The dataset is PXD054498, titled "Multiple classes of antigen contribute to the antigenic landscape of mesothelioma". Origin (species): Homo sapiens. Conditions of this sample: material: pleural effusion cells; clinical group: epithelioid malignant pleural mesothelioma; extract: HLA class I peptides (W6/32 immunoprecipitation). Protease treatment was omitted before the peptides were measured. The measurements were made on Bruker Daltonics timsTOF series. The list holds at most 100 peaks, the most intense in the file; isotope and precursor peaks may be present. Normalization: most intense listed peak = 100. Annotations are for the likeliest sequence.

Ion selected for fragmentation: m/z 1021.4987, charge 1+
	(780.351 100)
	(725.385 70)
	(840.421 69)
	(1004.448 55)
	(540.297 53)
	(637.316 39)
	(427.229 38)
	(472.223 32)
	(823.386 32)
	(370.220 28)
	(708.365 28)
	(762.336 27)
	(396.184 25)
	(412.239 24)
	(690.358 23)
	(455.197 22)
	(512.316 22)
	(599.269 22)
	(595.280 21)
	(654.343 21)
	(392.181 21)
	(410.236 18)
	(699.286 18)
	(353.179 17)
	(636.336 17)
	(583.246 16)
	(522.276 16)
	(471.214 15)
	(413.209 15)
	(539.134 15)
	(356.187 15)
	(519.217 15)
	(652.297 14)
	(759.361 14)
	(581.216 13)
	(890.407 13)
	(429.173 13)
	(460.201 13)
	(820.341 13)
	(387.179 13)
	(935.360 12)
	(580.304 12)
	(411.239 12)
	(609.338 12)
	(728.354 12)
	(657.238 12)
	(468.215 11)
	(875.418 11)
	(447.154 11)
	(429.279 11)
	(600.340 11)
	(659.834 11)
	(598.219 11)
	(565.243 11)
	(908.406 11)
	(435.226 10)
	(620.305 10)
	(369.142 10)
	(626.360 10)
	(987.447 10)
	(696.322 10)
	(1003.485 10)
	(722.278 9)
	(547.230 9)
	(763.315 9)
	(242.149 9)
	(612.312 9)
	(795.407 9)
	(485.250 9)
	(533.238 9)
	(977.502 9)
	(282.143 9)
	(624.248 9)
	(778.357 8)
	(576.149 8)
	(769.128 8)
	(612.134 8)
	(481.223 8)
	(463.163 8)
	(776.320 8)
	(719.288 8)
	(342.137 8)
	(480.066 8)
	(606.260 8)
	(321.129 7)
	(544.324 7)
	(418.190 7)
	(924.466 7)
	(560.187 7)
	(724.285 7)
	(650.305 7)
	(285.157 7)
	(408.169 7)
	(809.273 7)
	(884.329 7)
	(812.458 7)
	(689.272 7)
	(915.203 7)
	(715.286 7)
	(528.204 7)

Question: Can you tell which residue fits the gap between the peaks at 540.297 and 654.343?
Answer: The residue matching the gap of 114.046 is asparagine (N), residue mass 114.043.

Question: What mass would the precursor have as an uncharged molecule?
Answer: A neutral mass of 1020.491 Da follows from (m/z − 1.00728) × 1.

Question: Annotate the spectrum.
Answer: b2 (242.149); internal GLN (285.157); internal GLNA (356.187); b3 (370.220); internal QGLN (413.209); b4 (427.229); a5 (512.316); b5 (540.297); y5 (595.280); a6 (626.360); b6-H2O (636.336); b6-NH3 (637.316); y6 (652.297); b6 (654.343); b7-NH3 (708.365); b7 (725.385); y7-H2O (762.336); y7-NH3 (763.315); y7 (780.351); b8-NH3 (823.386); b8 (840.421); y8-H2O (890.407); y8 (908.406); p-H2O (1003.485); p-NH3 (1004.448)

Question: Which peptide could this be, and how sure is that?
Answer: IQQGLNADY
Probability correct: 90%
Other candidates: nothing close

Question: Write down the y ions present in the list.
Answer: y5, y6, y7 and y8.